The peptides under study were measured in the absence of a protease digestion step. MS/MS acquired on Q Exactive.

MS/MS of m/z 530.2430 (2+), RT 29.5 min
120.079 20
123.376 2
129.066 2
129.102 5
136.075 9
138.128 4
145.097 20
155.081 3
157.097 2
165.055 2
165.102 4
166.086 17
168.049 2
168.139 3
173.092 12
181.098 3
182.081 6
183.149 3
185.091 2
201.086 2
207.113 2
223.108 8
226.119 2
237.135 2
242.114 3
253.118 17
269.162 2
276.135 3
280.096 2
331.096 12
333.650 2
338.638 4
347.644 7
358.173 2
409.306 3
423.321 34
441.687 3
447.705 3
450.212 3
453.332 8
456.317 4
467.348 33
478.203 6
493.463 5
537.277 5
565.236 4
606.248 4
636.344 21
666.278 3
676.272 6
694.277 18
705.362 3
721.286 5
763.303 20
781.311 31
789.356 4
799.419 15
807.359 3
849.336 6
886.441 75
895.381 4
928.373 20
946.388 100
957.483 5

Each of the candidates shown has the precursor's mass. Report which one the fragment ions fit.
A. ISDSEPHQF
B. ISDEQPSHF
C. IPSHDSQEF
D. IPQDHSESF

D

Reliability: 99%
Fragment annotation:
120.079  imm. F
166.086  y1
183.149  a2
253.118  y2
447.705  b8^2+
478.203  internal PQDH
565.236  internal PQDHS
606.248  y5
694.277  internal PQDHSE
721.286  y6
789.356  b7-18
807.359  b7
849.336  y7
928.373  y8-18
946.388  y8